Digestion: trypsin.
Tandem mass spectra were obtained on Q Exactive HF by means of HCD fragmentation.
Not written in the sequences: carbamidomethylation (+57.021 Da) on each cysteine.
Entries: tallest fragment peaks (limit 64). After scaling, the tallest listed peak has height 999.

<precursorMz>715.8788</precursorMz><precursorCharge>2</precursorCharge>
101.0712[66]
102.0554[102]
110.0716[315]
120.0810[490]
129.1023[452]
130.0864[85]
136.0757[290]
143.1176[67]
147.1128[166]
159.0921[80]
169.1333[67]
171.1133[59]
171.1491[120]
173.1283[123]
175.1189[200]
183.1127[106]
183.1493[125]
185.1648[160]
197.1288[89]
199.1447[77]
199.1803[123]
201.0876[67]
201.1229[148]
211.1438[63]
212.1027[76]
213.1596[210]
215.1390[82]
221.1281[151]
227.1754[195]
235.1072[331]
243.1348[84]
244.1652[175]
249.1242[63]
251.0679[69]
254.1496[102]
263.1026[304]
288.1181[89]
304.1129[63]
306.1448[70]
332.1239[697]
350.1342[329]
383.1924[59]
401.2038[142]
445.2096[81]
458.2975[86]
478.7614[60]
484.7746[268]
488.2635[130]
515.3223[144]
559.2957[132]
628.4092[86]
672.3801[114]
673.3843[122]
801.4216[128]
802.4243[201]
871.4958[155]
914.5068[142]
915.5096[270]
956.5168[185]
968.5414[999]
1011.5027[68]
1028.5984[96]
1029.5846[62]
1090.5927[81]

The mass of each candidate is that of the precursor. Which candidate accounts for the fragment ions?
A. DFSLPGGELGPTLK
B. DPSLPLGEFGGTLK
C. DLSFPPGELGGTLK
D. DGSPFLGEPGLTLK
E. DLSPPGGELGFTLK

A, DFSLPGGELGPTLK.

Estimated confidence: confident
Interpreted peaks: 968.5414 is y10, 332.1239 is b3-18, 120.0810 is Imm-F, 129.1023 is y1-18, 235.1072 is a2, 350.1342 is b3, 263.1026 is b2, 484.7746 is y10^2+, 147.1128 is y1, 871.4958 is y9, 201.1229 is internal-SL, 515.3223 is y5, 183.1493 is internal-LP-28, 173.1283 is internal-SL-28, 183.1127 is internal-SL-18, 102.0554 is Imm-E, 197.1288 is internal-TL-18, 458.2975 is y4, 628.4092 is y6, 130.0864 is y1-17, 243.1348 is internal-EL, 215.1390 is internal-TL, 445.2096 is b4-18, 212.1027 is internal-PGG, 143.1176 is internal-LG-28, 211.1438 is internal-LP, 171.1133 is internal-LG